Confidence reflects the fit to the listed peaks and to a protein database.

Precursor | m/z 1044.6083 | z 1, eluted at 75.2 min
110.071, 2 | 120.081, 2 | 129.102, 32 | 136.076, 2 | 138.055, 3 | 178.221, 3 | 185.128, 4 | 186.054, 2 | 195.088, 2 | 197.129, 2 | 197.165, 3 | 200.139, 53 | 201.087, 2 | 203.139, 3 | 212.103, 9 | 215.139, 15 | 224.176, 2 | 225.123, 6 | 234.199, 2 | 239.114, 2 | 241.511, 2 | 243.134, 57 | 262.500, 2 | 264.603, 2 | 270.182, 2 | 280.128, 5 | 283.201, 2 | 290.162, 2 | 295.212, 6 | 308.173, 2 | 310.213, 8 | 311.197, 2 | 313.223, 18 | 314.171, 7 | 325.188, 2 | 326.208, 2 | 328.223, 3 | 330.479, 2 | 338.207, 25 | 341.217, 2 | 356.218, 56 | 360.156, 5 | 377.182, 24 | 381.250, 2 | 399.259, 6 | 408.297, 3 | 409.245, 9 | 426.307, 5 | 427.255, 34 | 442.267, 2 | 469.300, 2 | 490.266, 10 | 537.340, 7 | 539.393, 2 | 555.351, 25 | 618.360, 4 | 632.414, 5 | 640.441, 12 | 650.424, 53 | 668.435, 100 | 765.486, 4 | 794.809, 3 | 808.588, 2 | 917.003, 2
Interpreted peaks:
280.128 → y2 +NF
377.182 → y3 +P
490.266 → y4 +I
618.360 → y5 +K
243.134 → b2 +EL
356.218 → b3 +I
427.255 → b4 +A
555.351 → b5 +K
668.435 → b6 +I
765.486 → b7 +P
409.245 → b4-H2O
537.340 → b5-H2O
650.424 → b6-H2O
215.139 → a2
328.223 → a3
399.259 → a4
640.441 → a6
185.128 → int IA
200.139 → int AK
212.103 → int PN
313.223 → int IAK
325.188 → int IPN
426.307 → int LIAK
120.081 → immonium F
Best candidate: ELIAKIPNF [confident]
Monoisotopic mass: 1043.6015 Da
Explained intensity: 76%
Precursor neutral mass: 1043.601 Da
Residues whose order the peaks leave open: E1-L2, N8-F9

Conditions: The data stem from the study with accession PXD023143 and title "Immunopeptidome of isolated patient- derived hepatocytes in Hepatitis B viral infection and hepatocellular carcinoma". Sampled organism(s): Homo sapiens. The sample: extract: HLA-I bound peptides (immunoprecipitation). These are peptides measured without any protease digest. Recorded with HCD fragmentation (instrument: Orbitrap Fusion Lumos).